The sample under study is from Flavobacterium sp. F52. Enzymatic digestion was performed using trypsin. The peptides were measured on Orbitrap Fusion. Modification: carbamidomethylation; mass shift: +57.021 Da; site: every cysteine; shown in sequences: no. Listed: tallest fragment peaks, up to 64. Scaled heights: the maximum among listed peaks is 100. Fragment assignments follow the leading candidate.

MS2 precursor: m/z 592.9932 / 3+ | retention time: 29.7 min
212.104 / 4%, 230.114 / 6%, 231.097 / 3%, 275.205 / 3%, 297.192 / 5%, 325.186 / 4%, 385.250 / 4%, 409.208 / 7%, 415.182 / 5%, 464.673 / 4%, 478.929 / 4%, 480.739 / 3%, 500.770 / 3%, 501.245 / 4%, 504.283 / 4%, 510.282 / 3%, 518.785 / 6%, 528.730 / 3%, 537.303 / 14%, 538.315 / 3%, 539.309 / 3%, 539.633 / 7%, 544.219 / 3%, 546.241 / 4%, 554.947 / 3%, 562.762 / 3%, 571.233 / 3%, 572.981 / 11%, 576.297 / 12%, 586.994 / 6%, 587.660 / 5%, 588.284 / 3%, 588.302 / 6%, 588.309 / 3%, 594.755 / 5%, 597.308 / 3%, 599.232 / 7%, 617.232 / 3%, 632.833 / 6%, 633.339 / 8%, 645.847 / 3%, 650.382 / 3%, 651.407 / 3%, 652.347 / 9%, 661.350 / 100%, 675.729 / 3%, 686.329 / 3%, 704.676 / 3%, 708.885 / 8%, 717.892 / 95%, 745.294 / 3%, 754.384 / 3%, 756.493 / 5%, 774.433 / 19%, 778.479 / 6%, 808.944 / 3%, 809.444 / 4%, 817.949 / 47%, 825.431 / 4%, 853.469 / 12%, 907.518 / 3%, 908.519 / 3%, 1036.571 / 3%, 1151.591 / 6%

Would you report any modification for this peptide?
No reportable modification.

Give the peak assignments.
b3-H2O: 212.10
b3: 230.11
b4-H2O: 325.19
y3: 409.21
internal GIDE: 415.18
internal IKFD: 504.28
y8++: 518.79
y4: 537.30
y9++: 576.30
prec-H2O+++: 586.99
y5: 650.38
y11-H2O++: 652.35
y11++: 661.35
y12-H2O++: 708.89
y12++: 717.89
y13++: 774.43
y6: 778.48
y14-H2O++: 808.94
y14-NH3++: 809.44
y14++: 817.95
y15++: 853.47
y7: 907.52
y7 isotope: 908.52
y8: 1036.57
y9: 1151.59

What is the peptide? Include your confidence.
AASIIGIDEEKIKFDK (99%)

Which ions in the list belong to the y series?
y3, y4, y5, y6, y7, y8, y9, y11, y12, y13, y14 and y15.